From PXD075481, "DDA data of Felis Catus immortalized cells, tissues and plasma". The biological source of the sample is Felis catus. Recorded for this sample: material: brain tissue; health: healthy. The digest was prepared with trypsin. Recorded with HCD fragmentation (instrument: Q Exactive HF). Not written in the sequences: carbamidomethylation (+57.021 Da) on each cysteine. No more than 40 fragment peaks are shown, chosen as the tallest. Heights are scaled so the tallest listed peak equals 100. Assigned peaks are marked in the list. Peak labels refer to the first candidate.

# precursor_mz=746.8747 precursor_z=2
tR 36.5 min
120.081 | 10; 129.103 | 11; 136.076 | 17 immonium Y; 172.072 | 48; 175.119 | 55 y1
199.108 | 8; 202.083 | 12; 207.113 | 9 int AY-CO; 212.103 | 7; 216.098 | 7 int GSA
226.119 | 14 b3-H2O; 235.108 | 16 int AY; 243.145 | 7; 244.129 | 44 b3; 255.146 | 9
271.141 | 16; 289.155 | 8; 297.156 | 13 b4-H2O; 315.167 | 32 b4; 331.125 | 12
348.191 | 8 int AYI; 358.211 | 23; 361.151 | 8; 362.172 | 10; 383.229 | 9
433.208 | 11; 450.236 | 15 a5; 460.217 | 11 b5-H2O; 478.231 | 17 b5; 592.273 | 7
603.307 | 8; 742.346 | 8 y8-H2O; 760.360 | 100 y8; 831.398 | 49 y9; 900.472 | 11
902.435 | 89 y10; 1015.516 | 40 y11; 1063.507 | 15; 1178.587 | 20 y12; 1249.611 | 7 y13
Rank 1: SGVAYIAAPSGSAADR (0.90)
Monoisotopic mass: 1491.7318 Da | Share of listed intensity explained: 70% | Cleavages seen: 7 of 15 | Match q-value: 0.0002 | Protein match: Bifunctional purine biosynthesis protein ATIC (ATIC, A0ABI7ZRX7) | Neutral mass: 1491.735 Da | Residues the ladder does not order: S1-V3, P9-D15
Further peaks fit a co-eluting peptide: GNVFSSPTVSGTPNK, 2+, precursor 746.37. Ions: b2 172.072, b3 271.141, y3 358.211, b6 592.273, y6 603.307